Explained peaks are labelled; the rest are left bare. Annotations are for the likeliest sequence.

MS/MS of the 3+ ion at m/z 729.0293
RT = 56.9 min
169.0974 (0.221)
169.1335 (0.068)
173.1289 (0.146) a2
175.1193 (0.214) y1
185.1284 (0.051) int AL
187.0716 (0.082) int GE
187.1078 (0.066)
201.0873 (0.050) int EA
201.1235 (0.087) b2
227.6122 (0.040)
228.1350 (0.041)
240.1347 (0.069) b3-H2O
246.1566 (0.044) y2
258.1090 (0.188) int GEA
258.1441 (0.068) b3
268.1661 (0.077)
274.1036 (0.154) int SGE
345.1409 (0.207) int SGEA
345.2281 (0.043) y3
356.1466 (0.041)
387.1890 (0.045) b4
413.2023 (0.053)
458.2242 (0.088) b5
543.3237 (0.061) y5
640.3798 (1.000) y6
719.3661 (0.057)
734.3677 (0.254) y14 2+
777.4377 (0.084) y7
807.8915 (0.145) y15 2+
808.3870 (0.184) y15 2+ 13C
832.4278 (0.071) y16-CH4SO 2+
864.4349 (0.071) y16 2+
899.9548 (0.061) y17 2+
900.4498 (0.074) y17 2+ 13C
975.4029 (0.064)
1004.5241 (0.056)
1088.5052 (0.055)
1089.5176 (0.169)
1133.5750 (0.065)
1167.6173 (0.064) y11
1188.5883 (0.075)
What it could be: {"ISGEALM[Oxidation]GDQGYGLHPPTVAR": "very high, 99%"}
Elemental formula: C94H149N27O31S; Calculated monoisotopic mass: 2184.0634 Da; Precursor error: +1.2 ppm; Share of listed intensity explained: 76%; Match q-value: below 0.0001; Taxon: Paracoccus denitrificans; Order not fixed by the main ion series: I1-S2, G8-Q10, G11-L14, P17-T18

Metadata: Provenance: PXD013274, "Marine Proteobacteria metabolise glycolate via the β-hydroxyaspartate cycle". Organism(s): Paracoccus denitrificans PD1222. Sample conditions: strain: PD1222; material: cells; time: mid-exponential phase; extract: SDS lysate, tryptic peptides (SP3). Digestion enzyme: trypsin. The peptides were measured on Q Exactive.